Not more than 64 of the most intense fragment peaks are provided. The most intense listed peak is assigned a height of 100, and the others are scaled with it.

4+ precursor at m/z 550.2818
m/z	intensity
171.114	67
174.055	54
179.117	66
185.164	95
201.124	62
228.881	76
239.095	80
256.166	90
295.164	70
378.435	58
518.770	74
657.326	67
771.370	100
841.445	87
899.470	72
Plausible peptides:
1. IGSEMGFDLLVHKNPDAQAR - 0.90
Chemical formula: C95H152N28O30S
Theoretical neutral mass: 2197.0950 Da
Explained intensity: 34%
Bonds covered: 5 of 19
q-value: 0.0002
Species: Caulobacter vibrioides
Observed mass: 2197.098 Da
Order taken from the database: I1-G2, S3-V11, P15-R20
Fragment assignments: 771.370 y7+; 518.770 y9++; 899.470 y8+; 657.326 y6+; 171.114 b2+

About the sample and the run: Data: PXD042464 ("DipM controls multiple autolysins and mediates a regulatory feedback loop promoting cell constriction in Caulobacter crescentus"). Organism of origin: Caulobacter vibrioides. Sample details: strain: NA1000 derivative; material: cells; extract: anti-FLAG co-immunoprecipitation after formaldehyde crosslinking. The digesting enzyme was trypsin. MS/MS on Q Exactive Plus, fragmentation by HCD.